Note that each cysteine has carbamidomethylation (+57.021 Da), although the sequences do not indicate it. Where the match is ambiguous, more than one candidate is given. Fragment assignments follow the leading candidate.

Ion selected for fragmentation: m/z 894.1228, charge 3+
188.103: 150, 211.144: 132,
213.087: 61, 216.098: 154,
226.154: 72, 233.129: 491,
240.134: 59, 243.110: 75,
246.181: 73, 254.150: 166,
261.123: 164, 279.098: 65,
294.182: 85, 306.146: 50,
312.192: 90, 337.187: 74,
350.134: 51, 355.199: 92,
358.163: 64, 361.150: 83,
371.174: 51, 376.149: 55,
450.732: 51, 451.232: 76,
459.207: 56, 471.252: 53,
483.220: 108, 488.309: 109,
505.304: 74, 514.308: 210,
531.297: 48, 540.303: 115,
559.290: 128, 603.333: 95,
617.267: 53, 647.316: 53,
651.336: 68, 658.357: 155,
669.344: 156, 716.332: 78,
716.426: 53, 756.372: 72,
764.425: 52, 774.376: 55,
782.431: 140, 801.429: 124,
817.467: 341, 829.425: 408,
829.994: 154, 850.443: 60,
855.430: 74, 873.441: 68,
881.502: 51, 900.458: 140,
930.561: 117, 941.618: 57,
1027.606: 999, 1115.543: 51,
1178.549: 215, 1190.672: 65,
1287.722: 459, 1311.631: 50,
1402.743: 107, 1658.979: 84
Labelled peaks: 188.103 (a2) | 211.144 (internal PL) | 213.087 (internal DP) | 216.098 (b2) | 233.129 (internal PY-CO) | 243.110 (internal GNA) | 246.181 (y2) | 254.150 (internal PGV) | 261.123 (internal PY) | 279.098 (internal YD) | 294.182 (internal PLT-H2O) | 306.146 (internal TGF) | 312.192 (internal PLT) | 350.134 (internal AYD) | 355.199 (internal TPGV) | 358.163 (internal LDE) | 376.149 (internal YDP) | 451.232 (b5-H2O) | 459.207 (internal TLDE) | 488.309 (y4) | 505.304 (y9-H2O 2+) | 514.308 (y9 2+) | 540.303 (internal PLTLD) | 559.290 (internal PGVTGF) | 603.333 (y5) | 669.344 (internal PLTLDE) | 716.426 (y6) | 756.372 (b8-H2O) | 774.376 (b8) | 817.467 (y7) | 855.430 (b9-H2O) | 873.441 (b9) | 930.561 (y8) | 1027.606 (y9) | 1115.543 (b12) | 1190.672 (y10) | 1287.722 (y11) | 1402.743 (y12)
ID: NTPGVTGFVGNAYDPYPLTLDEIVK [0.99]
PTMs: none; Chemical formula: C123H186N28O39; Theoretical neutral mass: 2679.3432 Da; Mass error: +1.3 ppm; Intensity explained: 68%; Protein: Transcription termination/antitermination protein NusG (nusG, A0ABY6IDK1); Protein's organism: Streptomyces peucetius; Observed mass: 2679.347 Da

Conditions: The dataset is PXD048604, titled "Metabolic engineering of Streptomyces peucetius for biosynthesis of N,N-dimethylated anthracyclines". The sample was taken from Streptomyces peucetius subsp. caesius. Protease: trypsin. Instrument = Q Exactive HF; fragmentation = HCD.